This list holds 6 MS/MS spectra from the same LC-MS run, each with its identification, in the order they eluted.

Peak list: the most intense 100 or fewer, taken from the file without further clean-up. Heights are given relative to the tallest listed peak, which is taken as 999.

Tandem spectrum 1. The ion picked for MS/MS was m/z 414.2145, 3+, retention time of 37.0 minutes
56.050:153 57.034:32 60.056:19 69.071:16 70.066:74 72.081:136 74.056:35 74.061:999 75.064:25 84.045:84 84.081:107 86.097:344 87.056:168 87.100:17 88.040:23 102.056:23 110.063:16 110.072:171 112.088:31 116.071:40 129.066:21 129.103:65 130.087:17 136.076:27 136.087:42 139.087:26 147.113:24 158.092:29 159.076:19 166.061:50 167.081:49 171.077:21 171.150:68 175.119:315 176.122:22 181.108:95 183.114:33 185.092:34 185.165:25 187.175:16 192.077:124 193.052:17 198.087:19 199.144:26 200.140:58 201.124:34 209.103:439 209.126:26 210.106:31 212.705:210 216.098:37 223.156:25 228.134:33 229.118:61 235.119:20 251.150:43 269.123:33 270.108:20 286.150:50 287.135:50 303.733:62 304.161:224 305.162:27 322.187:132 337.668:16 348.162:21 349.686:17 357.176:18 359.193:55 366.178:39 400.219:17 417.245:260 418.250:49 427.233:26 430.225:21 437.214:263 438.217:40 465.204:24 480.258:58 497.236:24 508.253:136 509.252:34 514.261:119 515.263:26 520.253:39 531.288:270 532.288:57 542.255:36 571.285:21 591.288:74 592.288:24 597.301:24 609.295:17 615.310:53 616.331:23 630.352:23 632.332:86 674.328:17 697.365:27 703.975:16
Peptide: AHLDATTNLER [99%]
Ions assigned: y1 +R (175.119), y2 +E (304.161), y3 +L (417.245), y3(2+) (209.126), y4 +N (531.288), y5 +T (632.332), b2 +AH (209.103), b3 +L (322.187), b4 +D (437.214), b5 +A (508.253), b6 +T (609.295), y1-NH3 (158.092), y2-H2O (286.150), y2-NH3 (287.135), y3-NH3 (400.219), y4-NH3 (514.261), y5-NH3 (615.310), b6-H2O (591.288), a2 (181.108), a5 (480.258), int. TN-H2O (198.087), int. NL-CO (200.140), int. LD-CO (201.124), int. TN (216.098), int. HL-CO (223.156), int. NL (228.134), int. LD (229.118), int. HL (251.150), int. NLE (357.176), int. HLD (366.178), imm(T) (74.061), imm(E-H2O) (84.045), imm(L/I) (86.097), imm(N) (87.056), imm(D) (88.040), imm(E) (102.056), imm(H) (110.072), imm(R-NH3) (112.088), imm(T) M+1 (75.064), imm(L/I) M+1 (87.100), y1 M+1 (176.122), b2 M+1 (210.106), y2 M+1 (305.162), y3 M+1 (418.250), b4 M+1 (438.217), b5 M+1 (509.252), y4-NH3 M+1 (515.263), y4 M+1 (532.288), b6-H2O M+1 (592.288)

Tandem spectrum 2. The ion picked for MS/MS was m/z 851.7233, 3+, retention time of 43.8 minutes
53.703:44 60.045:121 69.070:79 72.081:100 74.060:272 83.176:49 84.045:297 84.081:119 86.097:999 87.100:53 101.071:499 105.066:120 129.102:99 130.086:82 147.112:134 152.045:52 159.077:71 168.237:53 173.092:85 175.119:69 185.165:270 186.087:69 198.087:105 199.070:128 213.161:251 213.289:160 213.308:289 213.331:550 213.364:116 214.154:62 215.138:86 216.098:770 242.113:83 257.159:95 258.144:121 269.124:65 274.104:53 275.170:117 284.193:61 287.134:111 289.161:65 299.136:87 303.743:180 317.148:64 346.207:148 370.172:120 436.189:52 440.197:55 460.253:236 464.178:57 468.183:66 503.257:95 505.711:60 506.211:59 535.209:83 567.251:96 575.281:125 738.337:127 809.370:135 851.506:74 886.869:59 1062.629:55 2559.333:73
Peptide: N[+0.9840]GTGHVSGTDTASQITNTAYDNAQK at M+1 [90%]
Ions assigned: y1 +K (147.112), y1(2+) (74.060), y2 +Q (275.170), y3 +A (346.207), y4 +N (460.253), y5 +D (575.281), y6 +Y (738.337), y7 +A (809.370), b3 +N[+0.9840]GT (274.104), b5 +GH (468.183), b6 +V (567.251), y1-H2O (129.102), y1-NH3 (130.086), y2-H2O (257.159), y2-NH3 (258.144), b11-H2O(2+) (505.711), int. GTG-H2O (198.087), int. GTG (216.098), int. ASQ-H2O (269.124), int. ASQ (287.134), int. TNT-H2O (299.136), int. TNT (317.148), int. AYDN (464.178), imm(S) (60.045), imm(V) (72.081), imm(Q-NH3) (84.045), imm(K-NH3) (84.081), imm(L/I) (86.097), imm(Q) (101.071), imm(L/I) M+1 (87.100), b11-H2O(2+) M+1 (506.211)

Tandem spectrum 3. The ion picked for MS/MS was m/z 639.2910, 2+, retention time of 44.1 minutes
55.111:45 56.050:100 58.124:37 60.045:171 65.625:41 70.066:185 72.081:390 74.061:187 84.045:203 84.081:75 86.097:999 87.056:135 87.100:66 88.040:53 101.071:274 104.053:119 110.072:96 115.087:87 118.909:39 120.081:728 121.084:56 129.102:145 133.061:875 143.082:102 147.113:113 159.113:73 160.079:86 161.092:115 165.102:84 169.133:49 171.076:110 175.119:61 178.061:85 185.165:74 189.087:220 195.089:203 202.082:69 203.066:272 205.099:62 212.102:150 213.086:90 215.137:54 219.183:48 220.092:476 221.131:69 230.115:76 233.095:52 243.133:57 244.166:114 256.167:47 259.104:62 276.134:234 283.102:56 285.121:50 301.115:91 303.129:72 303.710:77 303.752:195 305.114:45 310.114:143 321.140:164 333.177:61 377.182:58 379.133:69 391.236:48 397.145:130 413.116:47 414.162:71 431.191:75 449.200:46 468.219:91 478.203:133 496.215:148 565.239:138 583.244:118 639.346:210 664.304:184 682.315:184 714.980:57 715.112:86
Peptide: GHDSVSVFQTSN [99%]
Ions assigned: y1 +N (133.061), y2 +S (220.092), y3 +T (321.140), y4 +Q (449.200), b2 +GH (195.089), b3 +D (310.114), b4 +S (397.145), b5 +V (496.215), b6 +S (583.244), b7 +V (682.315), y2-H2O (202.082), y2-NH3 (203.066), y3-H2O (303.129), y4-H2O (431.191), b4-H2O (379.133), b5-H2O (478.203), b6-H2O (565.239), b7-H2O (664.304), a5 (468.219), int. TS-CO (161.092), int. TS-H2O (171.076), int. TS (189.087), int. QT-H2O (212.102), int. QT (230.115), int. FQ (276.134), int. FQT (377.182), imm(S) (60.045), imm(V) (72.081), imm(T) (74.061), imm(Q-NH3) (84.045), imm(N) (87.056), imm(D) (88.040), imm(Q) (101.071), imm(H) (110.072), imm(F) (120.081), imm(F) M+1 (121.084)

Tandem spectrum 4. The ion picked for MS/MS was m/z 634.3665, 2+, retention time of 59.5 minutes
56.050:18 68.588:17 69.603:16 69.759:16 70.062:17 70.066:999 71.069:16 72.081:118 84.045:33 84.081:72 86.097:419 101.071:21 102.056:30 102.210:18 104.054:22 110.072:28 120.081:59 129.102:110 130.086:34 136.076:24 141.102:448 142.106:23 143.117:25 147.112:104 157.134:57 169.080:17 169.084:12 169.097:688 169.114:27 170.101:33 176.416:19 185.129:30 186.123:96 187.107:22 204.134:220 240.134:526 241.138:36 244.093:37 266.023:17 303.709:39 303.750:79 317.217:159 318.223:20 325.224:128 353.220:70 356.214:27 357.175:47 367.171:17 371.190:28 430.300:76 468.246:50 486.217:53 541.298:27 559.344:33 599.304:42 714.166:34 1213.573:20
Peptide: PAAIDQLEILGK [99%]
Ions assigned: y1 +K (147.112), y2 +G (204.134), y3 +L (317.217), y4 +I (430.300), y5 +E (559.344), b2 +PA (169.097), b3 +A (240.134), b4 +I (353.220), b5 +D (468.246), y1-H2O (129.102), y1-NH3 (130.086), y2-H2O (186.123), y2-NH3 (187.107), a2 (141.102), a4 (325.224), int. AI-CO (157.134), int. AI (185.129), int. DQ (244.093), int. IDQ (357.175), int. QLE (371.190), int. DQLE (486.217), imm(P) (70.066), imm(E-H2O) (84.045), imm(K-NH3) (84.081), imm(L/I) (86.097), imm(Q) (101.071), imm(E) (102.056), imm(P) M+1 (71.069), a2 M+1 (142.106), b2 M+1 (170.101), b3 M+1 (241.138), y3 M+1 (318.223)

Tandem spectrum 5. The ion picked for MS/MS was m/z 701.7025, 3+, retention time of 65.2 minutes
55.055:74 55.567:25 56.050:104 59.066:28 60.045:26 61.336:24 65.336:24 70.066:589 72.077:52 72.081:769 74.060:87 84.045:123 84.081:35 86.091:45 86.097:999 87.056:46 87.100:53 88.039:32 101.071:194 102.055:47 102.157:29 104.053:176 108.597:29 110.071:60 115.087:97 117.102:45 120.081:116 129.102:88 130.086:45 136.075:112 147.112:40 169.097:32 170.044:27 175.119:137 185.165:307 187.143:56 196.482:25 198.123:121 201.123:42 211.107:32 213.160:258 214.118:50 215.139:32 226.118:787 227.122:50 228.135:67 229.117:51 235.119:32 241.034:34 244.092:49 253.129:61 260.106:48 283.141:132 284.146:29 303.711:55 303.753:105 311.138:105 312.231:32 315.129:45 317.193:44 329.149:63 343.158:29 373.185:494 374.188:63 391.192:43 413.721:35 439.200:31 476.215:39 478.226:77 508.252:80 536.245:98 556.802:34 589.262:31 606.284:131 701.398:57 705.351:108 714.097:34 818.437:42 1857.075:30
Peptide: VIVNLNEAMQATLVQSTDR at M+1 [90%]
Ions assigned: y1 +R (175.119), y3 +TD (391.192), y4 +S (478.226), y5 +Q (606.284), y6 +V (705.351), y7 +L (818.437), b2 +VI (213.160), b3 +V (312.231), y3-H2O (373.185), y5-NH3 (589.262), a2 (185.165), int. TL-CO (187.143), int. VN (214.118), int. TL (215.139), int. NL (228.135), int. NE (244.092), int. MQ (260.106), int. NEA (315.129), imm(S) (60.045), imm(V) (72.081), imm(T) (74.060), imm(E-H2O) (84.045), imm(L/I) (86.097), imm(N) (87.056), imm(D) (88.039), imm(Q) (101.071), imm(E) (102.055), imm(M) (104.053), imm(L/I) M+1 (87.100), y3-H2O M+1 (374.188)

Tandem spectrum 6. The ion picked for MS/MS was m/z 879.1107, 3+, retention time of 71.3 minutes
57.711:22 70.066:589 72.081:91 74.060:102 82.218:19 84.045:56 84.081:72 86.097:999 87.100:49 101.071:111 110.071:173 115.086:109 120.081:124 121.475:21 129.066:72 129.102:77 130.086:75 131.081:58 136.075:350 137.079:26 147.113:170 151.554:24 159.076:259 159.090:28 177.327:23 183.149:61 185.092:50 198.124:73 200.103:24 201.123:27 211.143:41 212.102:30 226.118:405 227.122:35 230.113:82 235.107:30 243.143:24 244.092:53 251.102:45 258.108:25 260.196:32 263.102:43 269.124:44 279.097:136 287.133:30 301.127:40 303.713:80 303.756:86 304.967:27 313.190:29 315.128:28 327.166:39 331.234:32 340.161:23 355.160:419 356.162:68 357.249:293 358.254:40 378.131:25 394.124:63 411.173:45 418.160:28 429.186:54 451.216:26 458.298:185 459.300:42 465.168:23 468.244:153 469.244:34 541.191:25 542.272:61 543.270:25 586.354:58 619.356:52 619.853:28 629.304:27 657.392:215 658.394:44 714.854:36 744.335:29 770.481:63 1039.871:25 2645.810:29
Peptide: HYQLSDFDYDLPQELIAQTPLK at M+1 [99%]
Ions assigned: y1 +K (147.113), y1(2+) (74.060), y2 +L (260.196), y3 +P (357.249), y4 +T (458.298), y5 +Q (586.354), y6 +A (657.392), y7 +I (770.481), y11(2+) (619.356), b2 +HY (301.127), b3 +Q (429.186), b4 +L (542.272), b5 +S (629.304), b6 +D (744.335), y1-H2O (129.102), y1-NH3 (130.086), b3-H2O (411.173), int. LP-CO (183.149), int. PQ-CO (198.124), int. AQ (200.103), int. LS (201.123), int. LP (211.143), int. QT-H2O (212.102), int. PQ (226.118), int. QT (230.113), int. DF-CO (235.107), int. DY-CO (251.102), int. QE (258.108), int. DF (263.102), int. DY (279.097), int. QTP (327.166), int. PQE (355.160), int. DFD (378.131), int. DYD (394.124), int. LPQE (468.244), int. DFDY (541.191), imm(P) (70.066), imm(E-H2O) (84.045), imm(K-NH3) (84.081), imm(L/I) (86.097), imm(Q) (101.071), imm(H) (110.071), imm(F) (120.081), imm(Y) (136.075), imm(L/I) M+1 (87.100), imm(Y) M+1 (137.079), int. PQ M+1 (227.122), int. PQE M+1 (356.162), y3 M+1 (358.254), y4 M+1 (459.300), int. LPQE M+1 (469.244), b4 M+1 (543.270), y11(2+) M+1 (619.853), y6 M+1 (658.394)

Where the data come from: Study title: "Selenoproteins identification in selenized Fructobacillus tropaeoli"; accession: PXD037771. The origin of the sample is Fructobacillus tropaeoli. The study examines how the lactic acid bacterium Fructobacillus tropaeoli CRL 2034 makes selenoproteins. Cells were grown with 0 or 5 ppm selenium, and their cell-free extracts were separated by size-exclusion chromatography with selenium detection by ICP-MS. The main selenium peak was then digested and analysed by shotgun proteomics. Conditions of this sample: strain: CRL 2034; material: cell-free extract; medium: MRSf; time: 24 h growth; extract: size-exclusion chromatography selenium peak fraction, trypsin digest. enzyme=trypsin. Run on Q Exactive HF, fragmented with HCD.